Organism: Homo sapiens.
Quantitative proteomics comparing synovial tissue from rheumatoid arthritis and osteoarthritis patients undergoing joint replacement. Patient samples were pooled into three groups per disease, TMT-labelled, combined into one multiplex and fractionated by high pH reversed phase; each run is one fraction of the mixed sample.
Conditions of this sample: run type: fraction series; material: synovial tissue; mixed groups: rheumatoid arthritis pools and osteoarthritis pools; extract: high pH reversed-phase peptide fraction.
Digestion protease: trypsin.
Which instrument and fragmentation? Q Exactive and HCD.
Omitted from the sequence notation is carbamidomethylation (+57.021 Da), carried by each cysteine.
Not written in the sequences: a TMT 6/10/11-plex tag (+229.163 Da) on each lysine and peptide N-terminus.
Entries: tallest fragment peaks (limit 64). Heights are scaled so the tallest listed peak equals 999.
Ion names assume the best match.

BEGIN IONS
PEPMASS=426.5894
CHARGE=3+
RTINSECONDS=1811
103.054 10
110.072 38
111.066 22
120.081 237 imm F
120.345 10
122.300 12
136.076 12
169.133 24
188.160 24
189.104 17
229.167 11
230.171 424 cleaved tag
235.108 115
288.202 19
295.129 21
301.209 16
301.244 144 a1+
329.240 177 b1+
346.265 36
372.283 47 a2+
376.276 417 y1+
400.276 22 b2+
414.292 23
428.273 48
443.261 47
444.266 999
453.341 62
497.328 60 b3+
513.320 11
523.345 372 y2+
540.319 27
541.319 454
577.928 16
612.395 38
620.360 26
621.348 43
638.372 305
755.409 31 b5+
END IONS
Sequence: VAPEEFK (good, 95%)
Theoretical neutral mass: 1276.7433 Da | Explained intensity: 44% | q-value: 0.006 | Precursor neutral mass: 1276.746 Da